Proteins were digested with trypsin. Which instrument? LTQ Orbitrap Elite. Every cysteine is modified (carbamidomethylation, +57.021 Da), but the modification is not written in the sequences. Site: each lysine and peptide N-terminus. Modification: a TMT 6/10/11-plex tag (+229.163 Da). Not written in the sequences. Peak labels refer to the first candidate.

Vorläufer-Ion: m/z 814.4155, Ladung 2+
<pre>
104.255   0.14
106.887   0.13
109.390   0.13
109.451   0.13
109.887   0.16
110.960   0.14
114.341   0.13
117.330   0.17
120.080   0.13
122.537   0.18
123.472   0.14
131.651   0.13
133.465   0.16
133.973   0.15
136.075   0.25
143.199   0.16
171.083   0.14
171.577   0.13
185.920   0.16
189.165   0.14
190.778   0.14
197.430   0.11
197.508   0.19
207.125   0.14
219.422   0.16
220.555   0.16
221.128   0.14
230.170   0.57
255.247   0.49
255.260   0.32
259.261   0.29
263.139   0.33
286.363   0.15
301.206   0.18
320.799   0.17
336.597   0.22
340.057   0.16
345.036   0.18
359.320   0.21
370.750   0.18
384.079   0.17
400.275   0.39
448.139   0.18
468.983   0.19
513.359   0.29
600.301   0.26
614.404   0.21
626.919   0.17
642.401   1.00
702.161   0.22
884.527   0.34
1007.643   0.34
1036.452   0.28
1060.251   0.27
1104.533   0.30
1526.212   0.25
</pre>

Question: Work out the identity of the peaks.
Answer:
263.139 → y2
301.206 → b1
400.275 → b2
513.359 → b3
642.401 → b4
884.527 → b6
614.404 → a4
120.080 → imm F
136.075 → imm Y
230.170 → intact tag

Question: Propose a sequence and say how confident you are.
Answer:
1. AVIELENYGM[+15.9949]PF (99%)

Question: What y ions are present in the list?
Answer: y2.

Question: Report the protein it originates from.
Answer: Succinate dehydrogenase (Ubiquinone) flavoprotein subunit (MGAL_10B018239, A0A8B6D2H6), residues 152 to 163.